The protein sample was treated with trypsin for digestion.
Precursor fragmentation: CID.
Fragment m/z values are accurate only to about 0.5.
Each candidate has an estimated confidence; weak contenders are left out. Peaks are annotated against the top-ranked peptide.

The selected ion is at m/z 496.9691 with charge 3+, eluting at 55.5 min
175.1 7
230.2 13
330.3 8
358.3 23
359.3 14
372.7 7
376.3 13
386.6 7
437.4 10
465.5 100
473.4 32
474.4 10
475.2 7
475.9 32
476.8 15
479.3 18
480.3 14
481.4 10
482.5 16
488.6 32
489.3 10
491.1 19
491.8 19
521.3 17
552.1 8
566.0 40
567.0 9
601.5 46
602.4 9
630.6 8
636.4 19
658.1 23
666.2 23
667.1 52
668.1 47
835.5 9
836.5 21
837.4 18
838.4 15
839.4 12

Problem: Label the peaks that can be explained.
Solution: 175.1 = y1+, 488.6 = y4+, 437.4 = b4++, 566.0 = b6++, 601.5 = b7++, 658.1 = b8++, 491.1 = parent-H2O+++

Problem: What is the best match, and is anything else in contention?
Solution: (tmt)-K(tmt)NATQEALR
Probability: 99%

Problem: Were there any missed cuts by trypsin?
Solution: 1 left uncut: after K1.